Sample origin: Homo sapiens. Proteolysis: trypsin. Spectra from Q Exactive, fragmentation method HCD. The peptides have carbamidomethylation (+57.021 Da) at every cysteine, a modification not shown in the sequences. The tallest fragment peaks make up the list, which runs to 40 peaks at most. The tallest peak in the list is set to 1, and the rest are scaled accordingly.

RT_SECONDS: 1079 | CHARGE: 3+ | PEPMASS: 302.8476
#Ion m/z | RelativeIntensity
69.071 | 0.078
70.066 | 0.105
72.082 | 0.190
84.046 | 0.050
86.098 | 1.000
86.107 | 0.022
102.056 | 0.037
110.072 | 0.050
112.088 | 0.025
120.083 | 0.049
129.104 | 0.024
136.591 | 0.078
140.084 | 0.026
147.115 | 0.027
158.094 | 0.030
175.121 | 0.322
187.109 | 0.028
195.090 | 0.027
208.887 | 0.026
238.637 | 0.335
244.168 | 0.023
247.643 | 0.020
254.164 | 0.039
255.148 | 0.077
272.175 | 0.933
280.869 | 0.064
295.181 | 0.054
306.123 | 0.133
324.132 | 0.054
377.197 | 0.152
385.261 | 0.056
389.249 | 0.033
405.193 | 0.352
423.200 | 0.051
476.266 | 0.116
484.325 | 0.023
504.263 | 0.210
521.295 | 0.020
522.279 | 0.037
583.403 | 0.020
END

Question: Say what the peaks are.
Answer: 70.066 immonium P, 72.082 immonium V, 84.046 immonium E-H2O, 86.098 immonium L/I, 102.056 a1, 110.072 immonium H, 112.088 immonium R-NH3, 136.591 y2++, 158.094 y1-NH3, 175.121 y1, 195.090 GH internal, 254.164 y2-H2O, 255.148 y2-NH3, 272.175 y2, 306.123 b3-H2O, 324.132 b3, 385.261 y3, 389.249 y7++, 405.193 b4-H2O, 423.200 b4, 484.325 y4, 504.263 b5-H2O, 522.279 b5, 583.403 y5

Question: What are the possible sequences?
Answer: EGHVVIPR
Assignment confidence: 99%

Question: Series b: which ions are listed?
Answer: b3, b4 and b5.